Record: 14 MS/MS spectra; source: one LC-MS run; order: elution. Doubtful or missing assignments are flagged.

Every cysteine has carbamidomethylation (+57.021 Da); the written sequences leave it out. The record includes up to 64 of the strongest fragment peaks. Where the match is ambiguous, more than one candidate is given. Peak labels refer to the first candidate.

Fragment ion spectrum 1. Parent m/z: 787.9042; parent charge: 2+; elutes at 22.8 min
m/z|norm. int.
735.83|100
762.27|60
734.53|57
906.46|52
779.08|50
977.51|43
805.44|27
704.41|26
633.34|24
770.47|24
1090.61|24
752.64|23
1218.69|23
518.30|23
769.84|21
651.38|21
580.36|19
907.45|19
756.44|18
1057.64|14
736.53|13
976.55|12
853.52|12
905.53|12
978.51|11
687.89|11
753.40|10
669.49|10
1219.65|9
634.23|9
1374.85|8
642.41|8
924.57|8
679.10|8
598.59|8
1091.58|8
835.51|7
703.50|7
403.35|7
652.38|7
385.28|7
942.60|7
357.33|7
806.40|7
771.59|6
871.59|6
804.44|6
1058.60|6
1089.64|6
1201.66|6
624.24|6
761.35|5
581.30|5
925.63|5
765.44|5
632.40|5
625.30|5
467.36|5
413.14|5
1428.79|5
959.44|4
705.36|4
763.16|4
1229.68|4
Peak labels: 518.30: y5, 633.34: y6 +D, 704.41: y7 +A, 805.44: y8 +T, 906.46: y9 +T, 977.51: y10 +A, 1090.61: y11 +L, 1218.69: y12 +Q, 1374.85: y14 +GV, 687.89: y14 2+, 357.33: b4, 669.49: b7 +QLA, 770.47: b8 +T, 871.59: b9 +T, 942.60: b10 +A, 1057.64: b11 +D, 1229.68: b13 +N[Deamidated]G, 1428.79: b15 +AQ, 385.28: y4-H2O, 959.44: y10-H2O, 467.36: b5-H2O, 580.36: b6-H2O, 651.38: b7-H2O, 853.52: b9-H2O, 924.57: b10-H2O, 779.08: p-H2O 2+, 634.23: y6 isotope, 705.36: y7 isotope, 771.59: b8 isotope, 806.40: y8 isotope, 907.45: y9 isotope, 978.51: y10 isotope, 1058.60: b11 isotope, 1091.58: y11 isotope, 1219.65: y12 isotope
Assignment: TVGVQLATTADN[Deamidated]GAQK, probability 0.95
Modifications: deamidation on N12; Elemental formula: C65H111N19O26; Explained intensity: 55%; Bonds covered: 11 of 15; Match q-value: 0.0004

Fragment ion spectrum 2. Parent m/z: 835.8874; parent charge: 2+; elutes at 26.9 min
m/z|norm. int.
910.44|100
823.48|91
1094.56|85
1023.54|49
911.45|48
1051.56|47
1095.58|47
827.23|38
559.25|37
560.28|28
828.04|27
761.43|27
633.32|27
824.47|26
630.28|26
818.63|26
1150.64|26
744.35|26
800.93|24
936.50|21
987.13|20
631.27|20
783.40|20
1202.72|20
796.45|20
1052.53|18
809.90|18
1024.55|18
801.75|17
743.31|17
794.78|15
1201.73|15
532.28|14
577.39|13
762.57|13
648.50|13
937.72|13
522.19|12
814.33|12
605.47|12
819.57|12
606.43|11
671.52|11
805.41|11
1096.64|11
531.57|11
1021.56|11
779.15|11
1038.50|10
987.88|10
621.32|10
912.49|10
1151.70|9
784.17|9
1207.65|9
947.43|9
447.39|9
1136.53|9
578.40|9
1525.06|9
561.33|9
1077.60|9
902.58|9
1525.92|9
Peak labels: 633.32: y6, 796.45: y7 +Y, 910.44: y8 +N, 1023.54: y9 +I, 1094.56: y10 +A, 1207.65: y11 +I, 577.39: b5, 761.43: b7 +AI, 1038.50: b9 +NY, 559.25: b5-H2O, 630.28: b6-H2O, 744.35: b7-NH3, 1021.56: b9-NH3, 1136.53: b10-NH3, 827.23: p-H2O 2+, 762.57: b7 isotope, 911.45: y8 isotope, 1024.55: y9 isotope, 1095.58: y10 isotope
Assignment: EGYNIAINYN[Deamidated]GNAEK, probability 0.90; else EGYNIAINYNGN[Deamidated]AEK, probability 0.05
The peaks do not settle the modification site.
Modifications: deamidation on N10; Elemental formula: C72H107N19O27; Explained intensity: 44%; Bonds covered: 6 of 14; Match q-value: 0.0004

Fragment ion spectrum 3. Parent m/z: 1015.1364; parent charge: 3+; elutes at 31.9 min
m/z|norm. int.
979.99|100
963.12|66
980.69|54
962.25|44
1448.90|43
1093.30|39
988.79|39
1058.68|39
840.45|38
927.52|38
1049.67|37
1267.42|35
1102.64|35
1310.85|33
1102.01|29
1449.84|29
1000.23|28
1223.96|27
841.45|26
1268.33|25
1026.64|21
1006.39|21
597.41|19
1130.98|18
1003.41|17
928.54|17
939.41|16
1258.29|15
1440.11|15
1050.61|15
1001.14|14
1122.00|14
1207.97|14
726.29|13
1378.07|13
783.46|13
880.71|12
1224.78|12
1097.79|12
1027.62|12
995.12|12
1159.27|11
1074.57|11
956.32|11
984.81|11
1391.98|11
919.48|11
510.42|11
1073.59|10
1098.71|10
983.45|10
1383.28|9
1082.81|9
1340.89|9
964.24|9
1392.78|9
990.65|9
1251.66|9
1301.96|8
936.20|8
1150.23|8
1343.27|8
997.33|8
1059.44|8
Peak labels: 510.42: y4, 597.41: y5 +S, 783.46: y7 +GE, 840.45: y8 +G, 927.52: y9 +S, 1026.64: y10 +V, 1097.79: y11 +A, 980.69: b9, 880.71: b17 2+, 1058.68: b20 2+ +WAV, 1102.01: b21 2+ +S, 1130.98: b22 2+ +G, 1159.27: b23 2+ +G, 1223.96: b24 2+ +E, 1267.42: b25 2+ +S, 1310.85: b26 2+ +S, 1448.90: b28 2+ +YL, 1251.66: b12-NH3, 1000.23: b19-H2O 2+, 1049.67: b20-H2O 2+, 1093.30: b21-H2O 2+, 1150.23: b23-H2O 2+, 1258.29: b25-H2O 2+, 1383.28: b27-H2O 2+, 841.45: y8 isotope, 928.54: y9 isotope, 1027.62: y10 isotope, 1098.71: y11 isotope
Assignment: TVEVEDGIHNSSAEGFSWAVSGGESSYLK via the M+1 peak, probability 0.95
Modifications: none; Elemental formula: C132H196N34O49; Explained intensity: 50%; Bonds covered: 12 of 28; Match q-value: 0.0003

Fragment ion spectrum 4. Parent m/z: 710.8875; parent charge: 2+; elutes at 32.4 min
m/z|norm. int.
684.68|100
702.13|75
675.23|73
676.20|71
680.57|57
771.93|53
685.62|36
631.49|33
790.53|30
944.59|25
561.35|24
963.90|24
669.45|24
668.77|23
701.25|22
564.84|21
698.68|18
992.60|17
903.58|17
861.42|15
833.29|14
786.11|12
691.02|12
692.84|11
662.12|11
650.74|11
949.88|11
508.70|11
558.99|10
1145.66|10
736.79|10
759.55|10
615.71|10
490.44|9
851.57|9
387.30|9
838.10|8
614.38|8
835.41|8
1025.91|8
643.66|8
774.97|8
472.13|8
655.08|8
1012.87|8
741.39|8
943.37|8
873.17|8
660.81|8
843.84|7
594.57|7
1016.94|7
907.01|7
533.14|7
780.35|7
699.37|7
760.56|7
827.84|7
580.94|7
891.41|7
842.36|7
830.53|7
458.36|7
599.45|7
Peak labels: 561.35: y5, 790.53: y7 +QT, 903.58: y8 +I, 631.49: b6, 759.55: b7 +Q, 1145.66: b11, 387.30: b4-H2O, 490.44: a5, 702.13: p-H2O 2+
Assignment: GISFLIQTN[Deamidated]GIEK, probability 0.95
Modifications: deamidation on N9; Elemental formula: C64H105N15O21; Explained intensity: 19%; Bonds covered: 5 of 12; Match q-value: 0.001; Source protein: DUF3037 family protein (B2M23_20735, A0AAC9W585)

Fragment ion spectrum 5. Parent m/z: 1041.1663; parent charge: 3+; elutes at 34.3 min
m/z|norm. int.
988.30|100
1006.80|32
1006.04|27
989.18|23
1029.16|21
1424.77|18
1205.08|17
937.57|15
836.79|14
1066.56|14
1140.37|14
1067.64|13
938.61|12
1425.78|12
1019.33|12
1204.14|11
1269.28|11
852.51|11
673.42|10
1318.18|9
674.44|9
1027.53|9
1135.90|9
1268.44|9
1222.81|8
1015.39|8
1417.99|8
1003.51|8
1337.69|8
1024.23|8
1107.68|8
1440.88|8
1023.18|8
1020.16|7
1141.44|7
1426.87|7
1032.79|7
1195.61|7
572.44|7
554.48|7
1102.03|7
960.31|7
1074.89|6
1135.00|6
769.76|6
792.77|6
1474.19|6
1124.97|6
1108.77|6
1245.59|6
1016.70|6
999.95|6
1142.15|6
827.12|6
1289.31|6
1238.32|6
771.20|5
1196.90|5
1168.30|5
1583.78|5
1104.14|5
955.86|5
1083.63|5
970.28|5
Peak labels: 572.44: y4, 673.42: y5 +T, 937.57: y7 +TY, 1107.68: y9 +GL, 1222.81: y10 +D, 1337.69: y11 +D, 1424.77: y12 +S, 827.12: y14 2+ +DI, 1204.14: y21 2+, 1268.44: y22 2+ +K, 1066.56: b11, 1583.78: b15, 1083.63: b21-H2O 2+, 1108.77: y9 isotope, 1425.78: y12 isotope
Assignment: NEGGEVKPALAESWDISDDGLTYTFHLR via the M+1 peak, probability 0.85; else N[Deamidated]EGGEVKPALAESWDISDDGLTYTFHLR, probability 0.10
The extra dalton could be deamidation or an isotope peak.
Modifications: none; Elemental formula: C138H206N36O47; Explained intensity: 21%; Bonds covered: 12 of 27; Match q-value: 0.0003

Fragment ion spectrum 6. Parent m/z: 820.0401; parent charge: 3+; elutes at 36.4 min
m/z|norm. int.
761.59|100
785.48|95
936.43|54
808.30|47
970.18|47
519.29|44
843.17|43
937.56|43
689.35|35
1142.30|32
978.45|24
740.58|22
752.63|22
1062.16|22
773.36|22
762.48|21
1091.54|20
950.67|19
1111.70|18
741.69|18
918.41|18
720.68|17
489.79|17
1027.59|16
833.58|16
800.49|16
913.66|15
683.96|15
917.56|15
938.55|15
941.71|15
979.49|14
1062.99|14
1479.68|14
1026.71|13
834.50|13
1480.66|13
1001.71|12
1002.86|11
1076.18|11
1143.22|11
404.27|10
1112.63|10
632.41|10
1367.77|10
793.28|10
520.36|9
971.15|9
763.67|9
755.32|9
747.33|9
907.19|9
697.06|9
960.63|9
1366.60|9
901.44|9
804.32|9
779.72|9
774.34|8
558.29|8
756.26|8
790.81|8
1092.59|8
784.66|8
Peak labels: 404.27: y3 +QTR, 519.29: y4 +D, 632.41: y5 +I, 689.35: y6 +G, 978.45: y8 +CE, 489.79: y8 2+, 1091.54: y9 +I, 761.59: y13 2+, 843.17: y14 2+ +Y, 907.19: y15 2+ +Q, 950.67: y16 2+ +S, 558.29: b4, 773.36: b6 +SQ, 936.43: b7 +Y, 1366.60: b11, 683.96: b11 2+, 1479.68: b12 +I, 740.58: b12 2+, 913.66: b15 2+ +CEG, 970.18: b16 2+ +I, 1027.59: b17 2+ +D, 1142.30: b19 2+ +QT, 755.32: b6-H2O, 918.41: b7-H2O, 520.36: y4 isotope, 774.34: b6 isotope, 979.49: y8 isotope, 1092.59: y9 isotope, 1480.66: b12 isotope
Assignment: ELWESQYPADFICEGIDQTR via the M+1 peak, probability 0.99
Modifications: only the fixed ones; Elemental formula: C108H157N27O37S; Explained intensity: 53%; Bonds covered: 11 of 19; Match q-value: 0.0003; Source protein: Isoleucine--tRNA ligase (ileS, A0AAC9W1N0)

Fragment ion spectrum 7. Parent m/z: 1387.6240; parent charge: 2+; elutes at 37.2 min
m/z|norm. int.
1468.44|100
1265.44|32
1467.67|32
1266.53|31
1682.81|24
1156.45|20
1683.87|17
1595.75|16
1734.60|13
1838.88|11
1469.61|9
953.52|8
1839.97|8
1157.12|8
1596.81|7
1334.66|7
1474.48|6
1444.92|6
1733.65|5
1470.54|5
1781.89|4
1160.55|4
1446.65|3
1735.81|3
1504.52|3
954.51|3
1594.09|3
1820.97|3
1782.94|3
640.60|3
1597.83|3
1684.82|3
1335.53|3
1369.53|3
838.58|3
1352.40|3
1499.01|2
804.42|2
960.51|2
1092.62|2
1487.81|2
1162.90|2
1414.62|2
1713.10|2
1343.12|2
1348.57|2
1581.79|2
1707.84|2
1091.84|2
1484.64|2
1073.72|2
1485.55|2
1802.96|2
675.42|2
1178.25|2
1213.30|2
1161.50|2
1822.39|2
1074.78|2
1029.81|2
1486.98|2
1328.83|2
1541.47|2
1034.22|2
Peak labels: 675.42: y5, 838.58: y6 +Y, 953.52: y7 +D, 1595.75: y13, 1682.81: y14 +S, 1781.89: y15 +V, 1838.88: y16 +G, 1707.84: b15, 1160.55: b10-H2O, 1802.96: b16-H2O, 954.51: y7 isotope, 1596.81: y13 isotope, 1683.87: y14 isotope, 1782.94: y15 isotope, 1839.97: y16 isotope
Assignment: YFNFISYGVSPDSETIDYEELER via the M+1 peak, probability 0.90
Modifications: none; Elemental formula: C126H177N27O44; Explained intensity: 24%; Bonds covered: 8 of 22

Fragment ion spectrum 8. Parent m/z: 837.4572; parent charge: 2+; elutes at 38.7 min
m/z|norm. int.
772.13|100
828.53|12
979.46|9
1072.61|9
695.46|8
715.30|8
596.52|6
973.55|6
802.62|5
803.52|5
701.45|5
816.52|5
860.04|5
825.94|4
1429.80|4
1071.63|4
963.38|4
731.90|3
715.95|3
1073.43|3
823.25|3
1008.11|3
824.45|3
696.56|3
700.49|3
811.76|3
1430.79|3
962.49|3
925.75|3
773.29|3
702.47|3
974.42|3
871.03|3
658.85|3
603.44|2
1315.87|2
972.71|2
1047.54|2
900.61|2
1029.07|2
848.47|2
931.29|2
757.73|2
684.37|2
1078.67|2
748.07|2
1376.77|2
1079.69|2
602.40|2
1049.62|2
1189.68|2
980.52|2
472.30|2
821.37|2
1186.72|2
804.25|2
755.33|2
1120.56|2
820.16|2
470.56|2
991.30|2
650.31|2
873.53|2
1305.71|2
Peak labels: 701.45: y6, 979.46: y8 +N[Deamidated]Y, 1078.67: y9 +V, 596.52: b7, 695.46: b8 +V, 973.55: b10 +N[Deamidated]Y, 1072.61: b11 +V, 684.37: y6-NH3, 962.49: y8-NH3, 772.13: y15-H2O 2+ or b15 2+, 828.53: p-H2O 2+, 696.56: b8 isotope, 702.47: y6 isotope, 974.42: b10 isotope, 980.52: y8 isotope, 1073.43: b11 isotope
Assignment: LIAAGGLVN[Deamidated]YVNENLI, probability 0.80; else LIAAGGLVNYVN[Deamidated]ENLI, probability 0.15
The peaks do not settle the modification site.
Source protein: 3-isopropylmalate dehydratase small subunit (leuD, A0AAC9QXT5)

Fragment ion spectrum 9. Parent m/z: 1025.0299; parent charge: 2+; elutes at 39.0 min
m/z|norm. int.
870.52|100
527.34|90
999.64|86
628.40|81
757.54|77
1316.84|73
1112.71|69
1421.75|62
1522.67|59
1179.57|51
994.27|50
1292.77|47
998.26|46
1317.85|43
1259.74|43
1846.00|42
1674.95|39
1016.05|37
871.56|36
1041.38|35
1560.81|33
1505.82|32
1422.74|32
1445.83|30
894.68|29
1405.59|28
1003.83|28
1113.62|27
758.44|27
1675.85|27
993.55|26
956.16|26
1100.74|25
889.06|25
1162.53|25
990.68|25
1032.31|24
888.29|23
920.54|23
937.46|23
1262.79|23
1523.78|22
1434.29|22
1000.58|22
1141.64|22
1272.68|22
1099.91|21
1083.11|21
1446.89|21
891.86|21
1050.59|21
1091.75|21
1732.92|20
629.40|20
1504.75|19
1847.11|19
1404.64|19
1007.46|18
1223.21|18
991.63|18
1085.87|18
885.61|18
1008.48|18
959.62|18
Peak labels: 527.34: y5, 628.40: y6 +T, 757.54: y7 +E, 870.52: y8 +I, 999.64: y9 +E, 1112.71: y10 +L, 1259.74: y11 +F, 1316.84: y12 +G, 1445.83: y13 +E, 1560.81: y14 +D, 1674.95: y15 +N, 894.68: y16 2+ +L, 937.46: b8, 1050.59: b9 +L, 1179.57: b10 +E, 1292.77: b11 +I, 1421.75: b12 +E, 1522.67: b13 +T, 1732.92: b15 +PI, 1846.00: b16 +L, 885.61: y16-H2O 2+, 920.54: b8-NH3, 1162.53: b10-NH3, 1404.64: b12-NH3, 1504.75: b13-H2O, 1016.05: p-H2O 2+, 629.40: y6 isotope, 758.44: y7 isotope, 871.56: y8 isotope, 1000.58: y9 isotope, 1113.62: y10 isotope, 1317.85: y12 isotope, 1422.74: b12 isotope, 1446.89: y13 isotope, 1523.78: b13 isotope, 1675.85: y15 isotope, 1847.11: b16 isotope
Assignment: NFLNDEGFLEIETPILGK, probability 0.99
Modifications: none; Elemental formula: C94H145N21O30; Explained intensity: 69%; Bonds covered: 14 of 17; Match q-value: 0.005; Source protein: Aspartate--tRNA ligase (aspS, A0AAC9QTV8)

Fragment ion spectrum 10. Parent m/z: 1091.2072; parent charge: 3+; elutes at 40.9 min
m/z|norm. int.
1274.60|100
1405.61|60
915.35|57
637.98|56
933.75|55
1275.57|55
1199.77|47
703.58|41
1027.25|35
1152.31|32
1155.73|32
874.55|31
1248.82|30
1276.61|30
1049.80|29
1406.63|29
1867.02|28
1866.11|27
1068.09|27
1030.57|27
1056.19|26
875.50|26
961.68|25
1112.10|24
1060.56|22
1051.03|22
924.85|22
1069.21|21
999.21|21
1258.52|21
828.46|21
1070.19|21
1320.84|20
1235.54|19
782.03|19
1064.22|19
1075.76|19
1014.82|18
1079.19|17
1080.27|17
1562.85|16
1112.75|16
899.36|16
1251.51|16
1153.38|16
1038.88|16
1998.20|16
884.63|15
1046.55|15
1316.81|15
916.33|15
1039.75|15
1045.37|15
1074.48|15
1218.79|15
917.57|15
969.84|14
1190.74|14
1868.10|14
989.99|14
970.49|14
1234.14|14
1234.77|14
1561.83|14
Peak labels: 828.46: y7, 915.35: y8 +S, 1274.60: y11 +PYV, 637.98: y11 2+, 1405.61: y12 +M, 703.58: y12 2+, 1561.83: y14 +GV, 969.84: y17 2+ +TYL, 1027.25: y18 2+ +N, 1112.10: y20 2+ +GL, 1155.73: y21 2+ +S, 1248.82: y23 2+ +VS, 874.55: b9, 1218.79: b13, 1866.11: b19, 933.75: b19 2+, 999.21: b20 2+ +M, 1562.85: b30 2+, 1030.57: b11-H2O, 916.33: y8 isotope, 1275.57: y11 isotope, 1406.63: y12 isotope, 1867.02: b19 isotope
Assignment: AVAIASYVVSSGLNTYLGVMPYVSGSENFM[Oxidation]K via the M+1 peak, probability 0.85
Modifications: oxidation on M30; Elemental formula: C147H228N34O46S2; Explained intensity: 50%; Bonds covered: 12 of 30; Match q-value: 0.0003

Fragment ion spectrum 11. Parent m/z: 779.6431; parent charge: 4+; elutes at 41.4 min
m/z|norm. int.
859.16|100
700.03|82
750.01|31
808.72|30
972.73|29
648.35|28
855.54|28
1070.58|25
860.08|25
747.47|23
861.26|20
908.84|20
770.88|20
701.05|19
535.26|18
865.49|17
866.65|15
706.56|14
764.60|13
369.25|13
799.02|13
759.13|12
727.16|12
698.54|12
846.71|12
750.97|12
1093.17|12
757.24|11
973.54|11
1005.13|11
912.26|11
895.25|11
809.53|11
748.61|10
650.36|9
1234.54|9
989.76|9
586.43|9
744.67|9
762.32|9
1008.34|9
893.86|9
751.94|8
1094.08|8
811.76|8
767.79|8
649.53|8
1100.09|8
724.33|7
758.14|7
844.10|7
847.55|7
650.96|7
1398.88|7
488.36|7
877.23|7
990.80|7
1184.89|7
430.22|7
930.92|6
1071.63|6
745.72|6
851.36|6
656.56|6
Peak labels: 535.26: y4, 648.35: y5 +L, 747.47: y6 +V, 488.36: y8 2+ +EV, 706.56: y12 2+, 750.01: y13 2+ +S, 859.16: y15 2+ +FA, 908.84: y16 2+ +V, 972.73: y17 2+ +Q, 1008.34: y18 2+ +A, 1093.17: y20 2+ +GI, 369.25: b4, 586.43: b14 2+, 650.36: b15 2+ +Q, 1398.88: b16 +V, 700.03: b16 2+, 808.72: b18 2+ +FA, 1070.58: b23 2+, 764.60: b17-H2O 2+, 649.53: y5 isotope, 748.61: y6 isotope
Assignment: VGVIGAGTMGSGIAQVFASTDGYEVVLCDIK via the M+1 peak, probability 0.90
Modifications: only the fixed ones; Elemental formula: C136H220N34O45S2; Explained intensity: 52%; Bonds covered: 12 of 30; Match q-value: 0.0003; Source protein: 3-hydroxybutyryl-CoA dehydrogenase (B2M23_01185, A0AAC9QR95)

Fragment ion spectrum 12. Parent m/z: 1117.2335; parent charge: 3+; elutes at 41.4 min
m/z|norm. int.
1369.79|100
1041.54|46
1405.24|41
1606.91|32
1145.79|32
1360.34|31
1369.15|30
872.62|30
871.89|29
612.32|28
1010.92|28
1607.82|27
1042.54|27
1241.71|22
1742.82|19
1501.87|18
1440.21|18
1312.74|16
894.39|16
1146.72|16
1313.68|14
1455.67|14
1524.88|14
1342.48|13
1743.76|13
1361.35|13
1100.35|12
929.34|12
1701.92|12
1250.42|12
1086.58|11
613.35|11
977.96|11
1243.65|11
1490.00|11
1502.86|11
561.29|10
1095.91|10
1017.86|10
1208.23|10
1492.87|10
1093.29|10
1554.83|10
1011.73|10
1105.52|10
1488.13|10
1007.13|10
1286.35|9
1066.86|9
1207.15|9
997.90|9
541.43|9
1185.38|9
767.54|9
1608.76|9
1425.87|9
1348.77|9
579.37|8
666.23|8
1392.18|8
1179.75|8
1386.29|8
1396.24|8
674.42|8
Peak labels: 579.37: y5, 666.23: y6 +S, 894.39: y8 +DL, 1041.54: y9 +F, 1241.71: y11 +TV, 1312.74: y12 +A, 1425.87: y13 +I, 1742.82: y16 +PYG, 871.89: y16 2+, 929.34: y17 2+ +N, 1093.29: y20 2+ +QLS, 1207.15: y22 2+ +VE, 1369.15: y26 2+, 1440.21: y28 2+ +AA, 1490.00: y29 2+ +V, 541.43: b6, 612.32: b7 +A, 1492.87: b16, 1606.91: b17 +N, 1105.52: b23 2+, 1342.48: b27 2+, 561.29: y5-H2O, 1360.34: y26-H2O 2+, 1145.79: b24-H2O 2+, 613.35: b7 isotope, 1042.54: y9 isotope, 1313.68: y12 isotope, 1607.82: b17 isotope, 1743.76: y16 isotope
Assignment: AAVEVAAPGAVVEQLSNPYGIATVFDLSSDETK via the M+1 peak, probability 0.60; else AAVEVAAPGAVVEQLSN[Deamidated]PYGIATVFDLSSDETK, probability 0.25
The extra dalton could be deamidation or an isotope peak.

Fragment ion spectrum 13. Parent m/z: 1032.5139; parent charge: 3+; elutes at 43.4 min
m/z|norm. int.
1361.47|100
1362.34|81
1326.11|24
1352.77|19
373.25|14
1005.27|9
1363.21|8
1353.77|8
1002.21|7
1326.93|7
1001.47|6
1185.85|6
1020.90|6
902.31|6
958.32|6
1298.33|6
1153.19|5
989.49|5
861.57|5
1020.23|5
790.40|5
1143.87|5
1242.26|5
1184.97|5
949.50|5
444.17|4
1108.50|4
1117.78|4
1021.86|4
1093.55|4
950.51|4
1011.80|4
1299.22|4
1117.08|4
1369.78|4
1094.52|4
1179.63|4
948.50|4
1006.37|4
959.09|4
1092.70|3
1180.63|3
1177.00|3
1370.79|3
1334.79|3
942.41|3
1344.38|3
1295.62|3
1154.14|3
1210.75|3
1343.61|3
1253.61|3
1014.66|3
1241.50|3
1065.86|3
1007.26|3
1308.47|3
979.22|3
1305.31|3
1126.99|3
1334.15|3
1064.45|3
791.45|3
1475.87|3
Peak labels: 373.25: y3 +PEK, 444.17: y4 +A, 790.40: y7 +DCA, 861.57: y8 +A, 948.50: y9 +S, 1005.27: y10 +G, 1179.63: y12 +SS, 1298.33: y25 2+, 1117.08: b22 2+, 1326.11: b26 2+, 1361.47: b27 2+ +A, 791.45: y7 isotope, 1006.37: y10 isotope, 1180.63: y12 isotope
Assignment: ENLAAILPALDHGLEMLLSSGSADCAAPEK via the M+2 peak, probability 0.75; else EN[Deamidated]LAAILPALDHGLEMLLSSGSADCAAPEK via the M+1 peak, probability 0.15
The extra dalton could be deamidation or an isotope peak.

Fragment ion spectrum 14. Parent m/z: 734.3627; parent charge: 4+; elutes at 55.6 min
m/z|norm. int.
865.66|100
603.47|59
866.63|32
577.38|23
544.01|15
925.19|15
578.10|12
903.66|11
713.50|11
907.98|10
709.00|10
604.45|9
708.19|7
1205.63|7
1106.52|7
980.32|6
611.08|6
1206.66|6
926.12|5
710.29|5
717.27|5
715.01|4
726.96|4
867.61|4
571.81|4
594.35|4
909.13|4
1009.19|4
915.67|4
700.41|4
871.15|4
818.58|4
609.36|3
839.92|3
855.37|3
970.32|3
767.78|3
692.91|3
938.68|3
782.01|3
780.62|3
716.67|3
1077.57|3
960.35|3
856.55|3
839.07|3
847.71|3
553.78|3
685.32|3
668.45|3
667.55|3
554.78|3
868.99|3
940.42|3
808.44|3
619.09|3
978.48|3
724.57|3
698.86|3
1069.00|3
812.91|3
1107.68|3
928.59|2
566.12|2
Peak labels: 544.01: y9 2+, 865.66: y16 2+, 713.50: b7, 1106.52: b10 +VYM, 1205.63: b11 +V, 603.47: b11 2+, 925.19: b18 2+, 577.38: y5-H2O or y16 3+, 1107.68: b10 isotope, 1206.66: b11 isotope
Assignment: KVPDTN[Deamidated]GVYMVPAFTGLGAPHWDAYAR, probability 0.85
Modifications: deamidation on N6; Elemental formula: C135H196N34O38S; Explained intensity: 49%; Bonds covered: 4 of 26; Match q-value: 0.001; Source protein: Glycerol kinase (glpK, A0AAC9W3D5)

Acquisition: Sample: Eubacterium limosum. Recorded for this sample: strain: ATCC 8486; material: cells; medium: defined medium with 50 mM proline betaine; treatment: growth substrate proline betaine. Protease for the digest: trypsin. Instrument for these spectra: Orbitrap Fusion. Low-resolution MS/MS; allow 0.5 m/z on fragment masses.